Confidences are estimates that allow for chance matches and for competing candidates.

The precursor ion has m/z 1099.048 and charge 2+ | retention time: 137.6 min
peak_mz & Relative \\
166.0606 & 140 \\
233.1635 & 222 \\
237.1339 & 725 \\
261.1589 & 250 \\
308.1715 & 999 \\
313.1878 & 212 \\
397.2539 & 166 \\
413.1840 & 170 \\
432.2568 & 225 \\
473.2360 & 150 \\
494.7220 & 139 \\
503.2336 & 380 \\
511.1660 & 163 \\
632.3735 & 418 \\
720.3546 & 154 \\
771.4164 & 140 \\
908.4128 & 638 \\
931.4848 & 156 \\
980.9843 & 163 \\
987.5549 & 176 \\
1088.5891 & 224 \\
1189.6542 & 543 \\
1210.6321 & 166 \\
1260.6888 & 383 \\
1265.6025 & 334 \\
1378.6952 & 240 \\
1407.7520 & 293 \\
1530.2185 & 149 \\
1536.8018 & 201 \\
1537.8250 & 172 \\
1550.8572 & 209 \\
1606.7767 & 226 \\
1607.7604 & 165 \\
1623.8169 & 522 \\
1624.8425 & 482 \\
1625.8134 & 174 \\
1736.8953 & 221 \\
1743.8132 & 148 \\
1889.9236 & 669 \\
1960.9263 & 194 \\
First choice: VHAPWEVLC[+57.0215]TYAEIMHIK
Match confidence: 90%
Theoretical neutral mass: 2196.0860 Da; Matched intensity: 33%; Bonds covered: 7 of 17; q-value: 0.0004; Source protein: Anoctamin-6 (ANO6, Q4KMQ2); Neutral mass: 2196.081 Da; Residues the ladder does not order: V1-H2, P4-W5, C9-M15, H16-K18
Labelled peaks: 397.2539 (y3), 1265.6025 (y10), 1378.6952 (y11), 1606.7767 (y13), 1889.9236 (y15), 980.9843 (y16++), 237.1339 (b2), 308.1715 (b3), 720.3546 (b6), 413.1840 (PWE internal)

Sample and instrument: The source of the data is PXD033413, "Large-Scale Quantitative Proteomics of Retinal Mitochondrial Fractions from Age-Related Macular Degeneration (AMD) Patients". Biological source: Homo sapiens. Sample conditions: material: retinal pigment epithelium, organelle-enriched fraction; clinical group: early AMD (Minnesota Grading System stage 2). Peptides were generated by digestion with trypsin. The peptides were measured on Orbitrap Fusion Lumos.